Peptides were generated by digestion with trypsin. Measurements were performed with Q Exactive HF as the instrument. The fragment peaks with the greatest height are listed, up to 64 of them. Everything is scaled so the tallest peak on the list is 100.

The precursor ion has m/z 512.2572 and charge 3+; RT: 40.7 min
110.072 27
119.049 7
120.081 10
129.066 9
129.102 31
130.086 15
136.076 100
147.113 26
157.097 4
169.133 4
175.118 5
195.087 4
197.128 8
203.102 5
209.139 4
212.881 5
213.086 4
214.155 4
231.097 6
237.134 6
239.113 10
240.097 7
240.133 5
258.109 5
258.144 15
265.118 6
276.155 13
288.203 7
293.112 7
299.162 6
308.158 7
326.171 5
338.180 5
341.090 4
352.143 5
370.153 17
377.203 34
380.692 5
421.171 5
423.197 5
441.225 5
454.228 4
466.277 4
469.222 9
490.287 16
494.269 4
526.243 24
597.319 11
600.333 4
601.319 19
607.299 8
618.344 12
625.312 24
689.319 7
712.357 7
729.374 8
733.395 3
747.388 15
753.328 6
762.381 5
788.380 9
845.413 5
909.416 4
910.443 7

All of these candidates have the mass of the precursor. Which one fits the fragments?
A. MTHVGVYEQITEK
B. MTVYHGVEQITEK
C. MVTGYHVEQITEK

A, which is MTHVGVYEQITEK. The number of matched b and y ions is 12 for A, 8 for B and 8 for C.

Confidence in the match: 0.99
Fragment ions: [(110.07, "Imm-H"), (129.10, "y1-18"), (130.09, "y1-17"), (136.08, "Imm-Y"), (147.11, "y1"), (157.10, "int(VG)"), (203.10, "int(TE-28)"), (213.09, "int(TE-18)"), (231.10, "int(TE)"), (237.13, "y4-17^2"), (239.11, "int(TH)"), (240.10, "int(EQ-18)"), (258.11, "int(EQ)"), (258.14, "y2-18"), (265.12, "int(YE-28)"), (276.16, "y2"), (293.11, "int(YE)"), (338.18, "int(THV)"), (352.14, "b3-18"), (370.15, "b3"), (377.20, "y3"), (421.17, "int(YEQ)"), (441.23, "a4"), (469.22, "b4"), (490.29, "y4"), (526.24, "b5"), (597.32, "a6"), (600.33, "y5-18"), (601.32, "y5-17"), (607.30, "b6-18"), (618.34, "y5"), (625.31, "b6"), (729.37, "y6-18"), (747.39, "y6"), (788.38, "b7"), (910.44, "y7")]